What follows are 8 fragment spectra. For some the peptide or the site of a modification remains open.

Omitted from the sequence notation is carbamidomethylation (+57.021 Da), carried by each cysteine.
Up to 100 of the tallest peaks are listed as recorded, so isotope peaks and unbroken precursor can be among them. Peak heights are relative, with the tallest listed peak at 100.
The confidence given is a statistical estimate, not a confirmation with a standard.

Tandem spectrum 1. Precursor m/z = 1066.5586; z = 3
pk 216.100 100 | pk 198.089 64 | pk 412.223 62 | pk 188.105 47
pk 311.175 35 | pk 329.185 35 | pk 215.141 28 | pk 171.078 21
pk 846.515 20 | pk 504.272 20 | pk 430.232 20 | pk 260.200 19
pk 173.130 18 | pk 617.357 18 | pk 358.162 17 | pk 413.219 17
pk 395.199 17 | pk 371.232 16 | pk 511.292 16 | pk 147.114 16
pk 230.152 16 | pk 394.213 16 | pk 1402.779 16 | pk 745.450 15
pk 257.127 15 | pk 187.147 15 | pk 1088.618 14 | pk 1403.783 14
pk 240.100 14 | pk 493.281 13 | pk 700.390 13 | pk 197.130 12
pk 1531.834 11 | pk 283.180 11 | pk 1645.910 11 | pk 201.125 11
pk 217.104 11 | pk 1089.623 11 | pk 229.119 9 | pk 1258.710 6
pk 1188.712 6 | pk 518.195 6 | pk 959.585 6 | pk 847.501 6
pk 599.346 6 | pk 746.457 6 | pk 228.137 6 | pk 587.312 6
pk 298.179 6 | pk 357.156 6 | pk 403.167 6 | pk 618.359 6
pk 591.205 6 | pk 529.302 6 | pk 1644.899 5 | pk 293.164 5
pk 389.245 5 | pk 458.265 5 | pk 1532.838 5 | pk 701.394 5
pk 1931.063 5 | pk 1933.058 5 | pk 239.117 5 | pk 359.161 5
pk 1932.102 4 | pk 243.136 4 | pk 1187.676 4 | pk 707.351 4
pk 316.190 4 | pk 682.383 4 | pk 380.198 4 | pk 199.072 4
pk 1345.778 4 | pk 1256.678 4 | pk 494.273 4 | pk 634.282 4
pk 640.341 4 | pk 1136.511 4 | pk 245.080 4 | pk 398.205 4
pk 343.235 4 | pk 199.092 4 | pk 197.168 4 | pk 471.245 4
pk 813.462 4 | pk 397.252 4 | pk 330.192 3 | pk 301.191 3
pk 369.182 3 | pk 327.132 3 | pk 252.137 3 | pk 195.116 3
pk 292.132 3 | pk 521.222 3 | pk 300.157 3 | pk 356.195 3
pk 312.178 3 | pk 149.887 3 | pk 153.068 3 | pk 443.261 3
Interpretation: unidentified
Observed mass: 3196.654 Da

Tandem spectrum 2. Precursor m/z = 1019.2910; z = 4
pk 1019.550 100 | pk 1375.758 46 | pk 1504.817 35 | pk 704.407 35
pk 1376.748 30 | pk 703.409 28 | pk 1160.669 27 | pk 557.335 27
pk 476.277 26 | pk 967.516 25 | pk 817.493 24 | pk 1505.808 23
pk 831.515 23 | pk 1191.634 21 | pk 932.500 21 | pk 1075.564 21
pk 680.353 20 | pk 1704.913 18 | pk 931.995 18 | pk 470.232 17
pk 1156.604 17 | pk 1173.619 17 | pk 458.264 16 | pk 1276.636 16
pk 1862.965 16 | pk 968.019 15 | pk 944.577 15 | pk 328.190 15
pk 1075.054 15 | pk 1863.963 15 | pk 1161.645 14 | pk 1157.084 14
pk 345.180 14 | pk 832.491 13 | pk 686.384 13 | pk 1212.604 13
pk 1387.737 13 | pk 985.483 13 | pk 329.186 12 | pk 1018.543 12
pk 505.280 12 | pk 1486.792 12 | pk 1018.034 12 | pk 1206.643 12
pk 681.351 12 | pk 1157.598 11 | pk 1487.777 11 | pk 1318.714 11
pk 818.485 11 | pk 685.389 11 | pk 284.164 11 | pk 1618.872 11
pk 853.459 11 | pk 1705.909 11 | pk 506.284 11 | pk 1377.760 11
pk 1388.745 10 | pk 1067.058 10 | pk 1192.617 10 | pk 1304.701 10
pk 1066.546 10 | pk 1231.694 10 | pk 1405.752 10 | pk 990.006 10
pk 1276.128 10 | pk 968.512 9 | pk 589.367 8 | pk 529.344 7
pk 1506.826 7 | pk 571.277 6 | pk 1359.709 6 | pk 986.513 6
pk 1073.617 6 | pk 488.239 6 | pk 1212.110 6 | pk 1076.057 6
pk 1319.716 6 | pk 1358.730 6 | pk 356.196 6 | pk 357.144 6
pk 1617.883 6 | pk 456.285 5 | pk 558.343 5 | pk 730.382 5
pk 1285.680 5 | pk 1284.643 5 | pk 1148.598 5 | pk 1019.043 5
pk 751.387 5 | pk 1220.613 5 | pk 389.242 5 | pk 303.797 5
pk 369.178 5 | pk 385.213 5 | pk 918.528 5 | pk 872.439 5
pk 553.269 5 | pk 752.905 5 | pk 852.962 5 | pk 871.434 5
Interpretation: no confident match
Observed mass: 4073.135 Da

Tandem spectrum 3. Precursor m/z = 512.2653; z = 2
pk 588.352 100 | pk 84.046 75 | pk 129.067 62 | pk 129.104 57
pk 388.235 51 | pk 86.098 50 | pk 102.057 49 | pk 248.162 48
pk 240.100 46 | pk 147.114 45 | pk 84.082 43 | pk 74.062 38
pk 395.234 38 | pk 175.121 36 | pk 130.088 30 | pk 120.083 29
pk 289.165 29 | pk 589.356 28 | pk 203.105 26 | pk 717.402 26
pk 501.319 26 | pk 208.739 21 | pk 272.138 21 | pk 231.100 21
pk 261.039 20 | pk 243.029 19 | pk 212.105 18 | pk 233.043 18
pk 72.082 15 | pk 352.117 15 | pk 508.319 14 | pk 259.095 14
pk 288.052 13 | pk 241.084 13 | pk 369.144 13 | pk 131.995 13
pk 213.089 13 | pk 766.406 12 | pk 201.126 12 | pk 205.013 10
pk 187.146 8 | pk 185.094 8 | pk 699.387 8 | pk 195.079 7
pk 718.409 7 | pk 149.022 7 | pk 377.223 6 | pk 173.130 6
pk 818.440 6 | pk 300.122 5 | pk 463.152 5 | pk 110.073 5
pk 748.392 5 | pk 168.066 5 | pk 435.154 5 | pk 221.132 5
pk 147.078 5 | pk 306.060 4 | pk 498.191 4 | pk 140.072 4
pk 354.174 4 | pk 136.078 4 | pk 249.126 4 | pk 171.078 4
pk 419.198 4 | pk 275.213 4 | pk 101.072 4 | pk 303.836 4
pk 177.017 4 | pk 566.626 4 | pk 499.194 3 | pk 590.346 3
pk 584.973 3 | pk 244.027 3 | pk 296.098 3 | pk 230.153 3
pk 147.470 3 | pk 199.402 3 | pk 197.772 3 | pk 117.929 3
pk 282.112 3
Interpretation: unknown
Observed mass: 1022.516 Da

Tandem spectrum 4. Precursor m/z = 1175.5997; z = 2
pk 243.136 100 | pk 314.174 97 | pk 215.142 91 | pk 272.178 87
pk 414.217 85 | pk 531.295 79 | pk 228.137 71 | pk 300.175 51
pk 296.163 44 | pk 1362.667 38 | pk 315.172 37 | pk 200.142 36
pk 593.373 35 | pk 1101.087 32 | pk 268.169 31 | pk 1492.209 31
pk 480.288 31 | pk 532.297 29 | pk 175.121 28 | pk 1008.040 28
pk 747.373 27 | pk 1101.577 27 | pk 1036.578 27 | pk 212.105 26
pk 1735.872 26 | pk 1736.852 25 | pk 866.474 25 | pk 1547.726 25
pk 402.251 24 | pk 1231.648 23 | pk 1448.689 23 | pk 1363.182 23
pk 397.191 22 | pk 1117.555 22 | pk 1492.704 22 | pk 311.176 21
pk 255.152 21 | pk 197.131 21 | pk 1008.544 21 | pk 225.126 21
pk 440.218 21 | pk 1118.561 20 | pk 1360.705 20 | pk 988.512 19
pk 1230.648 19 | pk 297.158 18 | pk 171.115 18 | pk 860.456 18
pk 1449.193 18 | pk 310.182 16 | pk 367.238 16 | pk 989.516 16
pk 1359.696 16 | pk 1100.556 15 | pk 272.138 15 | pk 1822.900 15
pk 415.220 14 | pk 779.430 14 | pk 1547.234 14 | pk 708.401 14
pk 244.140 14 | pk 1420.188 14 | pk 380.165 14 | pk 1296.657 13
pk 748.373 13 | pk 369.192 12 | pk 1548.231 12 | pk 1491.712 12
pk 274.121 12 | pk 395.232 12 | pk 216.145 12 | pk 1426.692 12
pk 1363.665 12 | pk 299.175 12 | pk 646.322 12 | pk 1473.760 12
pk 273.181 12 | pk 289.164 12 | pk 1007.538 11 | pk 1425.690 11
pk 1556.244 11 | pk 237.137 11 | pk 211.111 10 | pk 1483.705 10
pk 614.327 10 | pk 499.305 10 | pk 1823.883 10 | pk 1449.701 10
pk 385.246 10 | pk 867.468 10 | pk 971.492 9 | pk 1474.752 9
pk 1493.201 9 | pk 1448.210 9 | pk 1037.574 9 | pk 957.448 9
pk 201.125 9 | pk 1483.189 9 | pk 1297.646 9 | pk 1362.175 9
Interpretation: WINISPNVEMEGLSADIGLYK with an M+1 precursor
Reliability: 0.85
Lower-ranked matches: WINISPN(+0.98)VEMEGLSADIGLYK, probability 0.05
Observed mass: 2349.185 Da (M+1 peak)
Peak annotations, taking the likeliest candidate: a(2) (272.18), b(3) (414.22), b(2) (300.18), internal NIS (315.17), y(5) (593.37), y(4) (480.29), y(10) (1036.58), y(16) (1735.87), y(16) 13C (1736.85), y(8) (866.47), b(3)-NH3 (397.19), internal PNV (311.18), internal PNVE (440.22), internal NIS-H2O (297.16), y(2) (310.18), y(17) (1822.90), b(3) 13C (415.22), y(7) (779.43), y(6) (708.40), y(12) (1296.66), y(13) 13C (1426.69), a(2) 13C (273.18), y(13) (1425.69), b(5) (614.33), y(17) 13C (1823.88), y(8) 13C (867.47), y(10) 13C (1037.57), y(12) 13C (1297.65)

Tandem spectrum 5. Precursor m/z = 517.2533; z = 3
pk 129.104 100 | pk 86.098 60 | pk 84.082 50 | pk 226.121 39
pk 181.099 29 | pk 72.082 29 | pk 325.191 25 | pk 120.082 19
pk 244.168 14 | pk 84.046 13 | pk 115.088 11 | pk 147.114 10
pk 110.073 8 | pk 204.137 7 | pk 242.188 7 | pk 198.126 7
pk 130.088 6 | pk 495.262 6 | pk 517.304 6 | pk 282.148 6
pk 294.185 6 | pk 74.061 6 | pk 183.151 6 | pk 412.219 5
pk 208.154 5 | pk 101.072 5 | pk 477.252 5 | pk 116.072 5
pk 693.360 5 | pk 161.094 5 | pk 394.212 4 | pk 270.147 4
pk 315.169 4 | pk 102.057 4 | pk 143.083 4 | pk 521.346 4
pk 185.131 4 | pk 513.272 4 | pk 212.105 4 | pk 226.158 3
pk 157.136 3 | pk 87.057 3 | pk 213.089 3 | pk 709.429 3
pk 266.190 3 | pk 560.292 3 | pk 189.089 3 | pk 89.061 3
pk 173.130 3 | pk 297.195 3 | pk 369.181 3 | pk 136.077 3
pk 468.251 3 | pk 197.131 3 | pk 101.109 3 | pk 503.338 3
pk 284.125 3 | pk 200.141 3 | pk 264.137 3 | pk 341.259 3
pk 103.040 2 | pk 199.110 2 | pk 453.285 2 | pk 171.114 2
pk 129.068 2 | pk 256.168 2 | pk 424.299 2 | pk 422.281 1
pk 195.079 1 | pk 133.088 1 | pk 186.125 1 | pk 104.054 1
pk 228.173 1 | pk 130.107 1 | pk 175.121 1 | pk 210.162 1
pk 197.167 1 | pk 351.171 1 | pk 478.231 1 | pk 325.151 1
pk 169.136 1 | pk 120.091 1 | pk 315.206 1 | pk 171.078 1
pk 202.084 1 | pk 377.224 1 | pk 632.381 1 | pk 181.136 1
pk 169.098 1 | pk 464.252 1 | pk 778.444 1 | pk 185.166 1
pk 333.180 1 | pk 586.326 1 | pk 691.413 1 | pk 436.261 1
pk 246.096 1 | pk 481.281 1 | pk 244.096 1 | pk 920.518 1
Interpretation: KLEN(+0.98)ENFLMNAPK with an M+1 precursor
Reliability: 0.35
Lower-ranked matches: KLEN(+0.98)EN(+0.98)FLMNAPK, probability 0.20; KLENEN(+0.98)FLMNAPK with an M+1 precursor, probability 0.15; KLENEN(+0.98)FLMN(+0.98)APK, probability 0.10; another sequence or form, probability 0.20
Observed mass: 1548.738 Da (M+1 peak)
Peak annotations, taking the likeliest candidate: y(1)-H2O (129.10), imm(L/I) (86.10), imm(K-NH3) (84.08), imm(F) (120.08), y(2) (244.17), imm(E-H2O) (84.05), y(1) (147.11), b(2) (242.19), y(1)-NH3 (130.09), b(8)++ (495.26), y(1)++ (74.06), y(4)-NH3 (412.22), imm(E) (102.06), y(2)-H2O (226.16), imm(N) (87.06), y(5) (560.29), y(3)-H2O (297.20), b(4)-H2O (468.25), a(1) (101.11), imm(M) (104.05), y(1)-H2O 13C (130.11), y(3) (315.21)

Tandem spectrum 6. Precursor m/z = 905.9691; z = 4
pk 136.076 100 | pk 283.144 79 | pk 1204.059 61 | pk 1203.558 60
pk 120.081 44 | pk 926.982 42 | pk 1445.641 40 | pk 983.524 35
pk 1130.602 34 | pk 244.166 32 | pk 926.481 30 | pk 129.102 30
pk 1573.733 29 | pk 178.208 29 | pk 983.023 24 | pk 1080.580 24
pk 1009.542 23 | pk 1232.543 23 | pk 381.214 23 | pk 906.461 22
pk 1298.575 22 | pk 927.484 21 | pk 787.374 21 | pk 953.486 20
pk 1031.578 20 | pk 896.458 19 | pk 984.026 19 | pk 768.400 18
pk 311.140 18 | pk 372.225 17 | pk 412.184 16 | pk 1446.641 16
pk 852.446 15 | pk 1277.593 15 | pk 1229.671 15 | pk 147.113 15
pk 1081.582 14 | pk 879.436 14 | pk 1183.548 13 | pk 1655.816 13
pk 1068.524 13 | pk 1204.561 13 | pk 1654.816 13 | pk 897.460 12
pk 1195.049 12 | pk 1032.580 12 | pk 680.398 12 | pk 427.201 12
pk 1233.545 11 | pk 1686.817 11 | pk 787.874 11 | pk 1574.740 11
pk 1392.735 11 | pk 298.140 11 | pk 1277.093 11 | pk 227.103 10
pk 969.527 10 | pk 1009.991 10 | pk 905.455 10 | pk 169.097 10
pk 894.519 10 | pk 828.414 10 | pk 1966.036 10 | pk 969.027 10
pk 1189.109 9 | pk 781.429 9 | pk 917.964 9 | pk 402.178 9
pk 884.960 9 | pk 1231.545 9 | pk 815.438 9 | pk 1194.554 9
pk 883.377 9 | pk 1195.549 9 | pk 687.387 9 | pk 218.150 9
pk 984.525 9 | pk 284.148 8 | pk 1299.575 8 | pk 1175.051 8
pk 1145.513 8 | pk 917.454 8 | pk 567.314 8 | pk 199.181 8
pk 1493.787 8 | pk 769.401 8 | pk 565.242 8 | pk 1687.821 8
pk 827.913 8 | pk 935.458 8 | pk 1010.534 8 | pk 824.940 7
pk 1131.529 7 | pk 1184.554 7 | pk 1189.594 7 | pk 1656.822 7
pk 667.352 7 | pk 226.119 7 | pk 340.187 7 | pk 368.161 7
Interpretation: unknown
Observed mass: 3619.847 Da

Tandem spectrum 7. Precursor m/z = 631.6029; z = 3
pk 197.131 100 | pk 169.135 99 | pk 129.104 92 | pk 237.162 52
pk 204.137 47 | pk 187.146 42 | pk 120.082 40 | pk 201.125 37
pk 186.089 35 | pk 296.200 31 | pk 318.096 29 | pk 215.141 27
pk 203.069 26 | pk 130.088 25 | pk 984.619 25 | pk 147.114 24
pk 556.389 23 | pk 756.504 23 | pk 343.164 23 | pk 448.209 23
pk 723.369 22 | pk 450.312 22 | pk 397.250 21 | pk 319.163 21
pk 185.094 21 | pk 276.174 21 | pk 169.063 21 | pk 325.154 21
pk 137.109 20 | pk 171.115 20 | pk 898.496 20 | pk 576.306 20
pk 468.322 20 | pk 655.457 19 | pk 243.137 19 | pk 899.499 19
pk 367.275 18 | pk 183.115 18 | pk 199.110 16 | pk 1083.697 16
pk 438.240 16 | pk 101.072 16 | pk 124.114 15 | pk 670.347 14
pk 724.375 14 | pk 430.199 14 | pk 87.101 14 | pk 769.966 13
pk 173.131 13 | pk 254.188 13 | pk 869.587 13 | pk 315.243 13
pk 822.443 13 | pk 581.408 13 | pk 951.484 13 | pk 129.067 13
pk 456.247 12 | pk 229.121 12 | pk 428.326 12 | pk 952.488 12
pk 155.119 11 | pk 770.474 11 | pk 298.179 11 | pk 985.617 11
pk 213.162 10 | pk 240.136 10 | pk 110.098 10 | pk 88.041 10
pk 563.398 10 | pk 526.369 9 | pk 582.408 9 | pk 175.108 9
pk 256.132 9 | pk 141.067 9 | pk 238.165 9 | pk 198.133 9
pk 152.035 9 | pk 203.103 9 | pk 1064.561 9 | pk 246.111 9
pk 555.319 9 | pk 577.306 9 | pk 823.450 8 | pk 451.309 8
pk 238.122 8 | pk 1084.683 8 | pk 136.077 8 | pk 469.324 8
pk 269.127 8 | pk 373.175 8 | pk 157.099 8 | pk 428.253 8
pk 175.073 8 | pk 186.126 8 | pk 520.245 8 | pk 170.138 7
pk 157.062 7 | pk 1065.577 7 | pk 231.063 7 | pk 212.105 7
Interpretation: T(+79.97)LIY(+79.97)GM(+15.99)W(+15.99)LKFEN(+0.98)GK
Reliability: 0.99
Observed mass: 1891.787 Da
Peak annotations: b(2)-H3PO4 (197.13), y(1)-H2O (129.10), y(2) (204.14), imm(F) (120.08), y(1)-NH3 (130.09), y(1) (147.11), y(4) (448.21), y(6) (723.37), y(3) (319.16), y(6) 13C (724.38), y(4)-H2O (430.20), b(2)-H3PO4 13C (198.13), imm(Y) (136.08), y(2)-H2O (186.13)

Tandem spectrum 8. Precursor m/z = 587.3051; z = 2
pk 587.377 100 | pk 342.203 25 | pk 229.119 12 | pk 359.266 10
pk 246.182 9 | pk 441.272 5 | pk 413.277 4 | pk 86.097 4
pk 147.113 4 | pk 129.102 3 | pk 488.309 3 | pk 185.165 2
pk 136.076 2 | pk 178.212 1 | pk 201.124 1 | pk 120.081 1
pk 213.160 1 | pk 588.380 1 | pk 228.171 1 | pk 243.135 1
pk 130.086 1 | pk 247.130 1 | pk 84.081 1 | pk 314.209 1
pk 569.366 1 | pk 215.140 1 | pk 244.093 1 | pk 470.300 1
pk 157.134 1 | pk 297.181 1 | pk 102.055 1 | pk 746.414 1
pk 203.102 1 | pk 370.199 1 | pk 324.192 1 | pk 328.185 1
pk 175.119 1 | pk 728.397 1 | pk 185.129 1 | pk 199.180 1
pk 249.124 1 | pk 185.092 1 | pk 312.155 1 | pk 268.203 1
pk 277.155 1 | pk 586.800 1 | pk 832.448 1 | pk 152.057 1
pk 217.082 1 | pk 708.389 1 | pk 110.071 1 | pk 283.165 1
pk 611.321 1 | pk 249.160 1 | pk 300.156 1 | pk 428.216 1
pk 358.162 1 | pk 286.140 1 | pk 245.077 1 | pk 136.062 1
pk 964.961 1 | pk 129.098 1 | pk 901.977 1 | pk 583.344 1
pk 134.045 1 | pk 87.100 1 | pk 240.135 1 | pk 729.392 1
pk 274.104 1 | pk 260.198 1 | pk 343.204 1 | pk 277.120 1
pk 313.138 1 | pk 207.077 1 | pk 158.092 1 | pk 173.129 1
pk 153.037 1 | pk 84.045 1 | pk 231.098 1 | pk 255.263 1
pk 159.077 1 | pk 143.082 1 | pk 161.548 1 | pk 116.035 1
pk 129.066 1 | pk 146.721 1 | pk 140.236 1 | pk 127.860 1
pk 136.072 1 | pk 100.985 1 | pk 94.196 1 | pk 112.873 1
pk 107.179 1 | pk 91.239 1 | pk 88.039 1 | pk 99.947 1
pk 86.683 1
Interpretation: not identified
Observed mass: 1172.596 Da

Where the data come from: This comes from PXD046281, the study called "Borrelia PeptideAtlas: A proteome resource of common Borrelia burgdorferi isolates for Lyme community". The sample was sourced from Borreliella burgdorferi. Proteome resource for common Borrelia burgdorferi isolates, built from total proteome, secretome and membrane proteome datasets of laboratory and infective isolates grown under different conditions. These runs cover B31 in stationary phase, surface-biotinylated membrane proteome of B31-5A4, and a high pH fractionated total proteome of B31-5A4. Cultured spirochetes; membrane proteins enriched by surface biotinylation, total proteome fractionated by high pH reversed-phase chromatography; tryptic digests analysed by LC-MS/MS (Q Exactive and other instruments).